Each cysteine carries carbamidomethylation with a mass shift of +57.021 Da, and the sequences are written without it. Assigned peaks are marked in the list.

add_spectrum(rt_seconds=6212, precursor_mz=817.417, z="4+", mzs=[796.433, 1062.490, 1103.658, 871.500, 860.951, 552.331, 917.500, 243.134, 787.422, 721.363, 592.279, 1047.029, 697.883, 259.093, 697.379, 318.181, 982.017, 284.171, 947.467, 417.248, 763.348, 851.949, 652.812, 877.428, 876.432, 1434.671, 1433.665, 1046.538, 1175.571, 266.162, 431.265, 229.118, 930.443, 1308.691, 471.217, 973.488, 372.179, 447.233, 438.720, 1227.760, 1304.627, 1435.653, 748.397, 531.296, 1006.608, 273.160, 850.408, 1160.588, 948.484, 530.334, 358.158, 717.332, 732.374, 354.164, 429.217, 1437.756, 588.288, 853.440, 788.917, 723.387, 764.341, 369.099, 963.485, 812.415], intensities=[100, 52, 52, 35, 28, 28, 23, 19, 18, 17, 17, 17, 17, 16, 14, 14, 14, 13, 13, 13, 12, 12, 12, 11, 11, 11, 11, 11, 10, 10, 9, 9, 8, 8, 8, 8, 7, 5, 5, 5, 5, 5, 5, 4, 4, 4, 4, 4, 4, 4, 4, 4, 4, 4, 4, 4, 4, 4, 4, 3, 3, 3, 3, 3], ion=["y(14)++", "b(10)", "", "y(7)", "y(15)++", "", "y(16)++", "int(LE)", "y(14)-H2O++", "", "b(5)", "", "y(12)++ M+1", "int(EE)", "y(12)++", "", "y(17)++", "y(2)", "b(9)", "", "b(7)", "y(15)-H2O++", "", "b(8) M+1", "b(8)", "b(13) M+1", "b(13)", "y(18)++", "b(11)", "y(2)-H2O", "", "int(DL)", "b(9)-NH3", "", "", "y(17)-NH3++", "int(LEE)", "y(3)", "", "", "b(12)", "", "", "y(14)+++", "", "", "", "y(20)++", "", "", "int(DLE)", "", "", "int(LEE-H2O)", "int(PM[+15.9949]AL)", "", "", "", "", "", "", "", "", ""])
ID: YPM[+15.9949]ALGNLADLEELEPTPGRPDPLTLYHK (0.65); alternatively PYM[+15.9949]ALGNLADLEELEPTPGRPDPLTLYHK (0.35)
Precursor neutral mass: 3265.639 Da

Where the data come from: Sample: Homo sapiens. Conditions of this sample: method: label-free. Digestion protease: trypsin. The experiment used HCD for fragmentation.